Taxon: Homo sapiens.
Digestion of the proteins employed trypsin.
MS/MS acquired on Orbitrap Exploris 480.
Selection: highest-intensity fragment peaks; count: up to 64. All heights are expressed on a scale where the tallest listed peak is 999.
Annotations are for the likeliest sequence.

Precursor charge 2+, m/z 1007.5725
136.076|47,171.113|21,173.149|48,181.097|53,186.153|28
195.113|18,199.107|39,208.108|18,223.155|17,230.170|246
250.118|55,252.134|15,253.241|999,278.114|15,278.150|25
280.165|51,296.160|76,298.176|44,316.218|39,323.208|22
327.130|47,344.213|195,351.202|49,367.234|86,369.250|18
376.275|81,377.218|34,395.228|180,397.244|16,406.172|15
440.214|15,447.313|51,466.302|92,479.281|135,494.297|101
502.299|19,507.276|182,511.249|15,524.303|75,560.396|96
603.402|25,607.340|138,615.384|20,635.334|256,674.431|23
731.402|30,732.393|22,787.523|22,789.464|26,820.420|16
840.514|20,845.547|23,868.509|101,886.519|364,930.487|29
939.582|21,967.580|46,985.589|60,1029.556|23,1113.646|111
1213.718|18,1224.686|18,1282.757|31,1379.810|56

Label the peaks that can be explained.
136.076 -> immonium Y; 171.113 -> internal-PT-CO; 181.097 -> internal-PT-H2O; 195.113 -> internal-PP; 199.107 -> internal-PT; 230.170 -> tag ion; 278.150 -> internal-PPT-H2O; 280.165 -> internal-PTV-H2O; 296.160 -> internal-PPT; 298.176 -> internal-PTV; 316.218 -> a1; 327.130 -> internal-PGGD; 344.213 -> b1; 376.275 -> y1; 395.228 -> internal-PPTV; 397.244 -> internal-PTVV; 440.214 -> internal-PGGDL; 447.313 -> y2; 479.281 -> a2; 494.297 -> internal-PPTVV; 507.276 -> b2; 511.249 -> internal-PGGDLA; 560.396 -> y3; 607.340 -> a3; 635.334 -> b3; 732.393 -> b4; 789.464 -> y6; 868.509 -> y7-H2O; 886.519 -> y7; 930.487 -> b6; 967.580 -> y8-H2O; 985.589 -> y8; 1029.556 -> b7; 1282.757 -> y11; 1379.810 -> y12

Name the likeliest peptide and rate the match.
  [TMT6plex]-NYQPPTVVPGGDLAK[TMT6plex]	99%

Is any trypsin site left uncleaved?
No, none.